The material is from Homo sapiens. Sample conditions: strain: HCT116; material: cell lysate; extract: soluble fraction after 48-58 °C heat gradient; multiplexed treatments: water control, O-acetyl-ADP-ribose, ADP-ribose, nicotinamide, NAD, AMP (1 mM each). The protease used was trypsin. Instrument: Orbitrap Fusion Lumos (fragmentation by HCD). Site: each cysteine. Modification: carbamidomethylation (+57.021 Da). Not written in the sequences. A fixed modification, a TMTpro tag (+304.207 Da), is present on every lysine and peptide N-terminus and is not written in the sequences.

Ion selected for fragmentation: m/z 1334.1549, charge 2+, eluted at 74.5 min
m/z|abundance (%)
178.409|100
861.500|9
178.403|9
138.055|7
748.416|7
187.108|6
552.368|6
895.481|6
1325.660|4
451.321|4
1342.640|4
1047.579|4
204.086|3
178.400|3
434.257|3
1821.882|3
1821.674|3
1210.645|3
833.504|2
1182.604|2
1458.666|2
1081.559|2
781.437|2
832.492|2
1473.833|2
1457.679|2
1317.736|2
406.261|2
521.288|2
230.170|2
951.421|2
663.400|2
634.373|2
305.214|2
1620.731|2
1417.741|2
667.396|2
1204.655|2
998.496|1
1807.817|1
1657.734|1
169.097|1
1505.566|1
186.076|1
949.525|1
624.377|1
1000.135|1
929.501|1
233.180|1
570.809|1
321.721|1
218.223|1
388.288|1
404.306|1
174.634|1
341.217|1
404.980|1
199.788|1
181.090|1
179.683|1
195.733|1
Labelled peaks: [(451.321, "y1 +K"), (552.368, "y2 +T"), (667.396, "y3 +D"), (781.437, "y4 +N"), (895.481, "y5 +N"), (1081.559, "y6 +W"), (1182.604, "y7 +T"), (1342.640, "y8 +C"), (1620.731, "y10 +YD"), (434.257, "b1 +E"), (521.288, "b2 +S"), (634.373, "b3 +L"), (748.416, "b4 +N"), (861.500, "b5 +L"), (1047.579, "b6 +W"), (1210.645, "b7 +Y"), (1325.660, "b8 +D"), (406.261, "a1"), (833.504, "a5"), (341.217, "int. LNL"), (305.214, "tag ion")]
Best hit: ESLNLWYDCTWNNDTK - 99%
PTMs: only the fixed ones
Chemical formula: C106[13C]14H177N25[15N]4O37S
Calculated mass: 2666.2932 Da
Mass error: +0.8 ppm
Cleavages seen: 15 of 15
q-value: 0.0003
Species: Homo sapiens
Observed mass: 2666.295 Da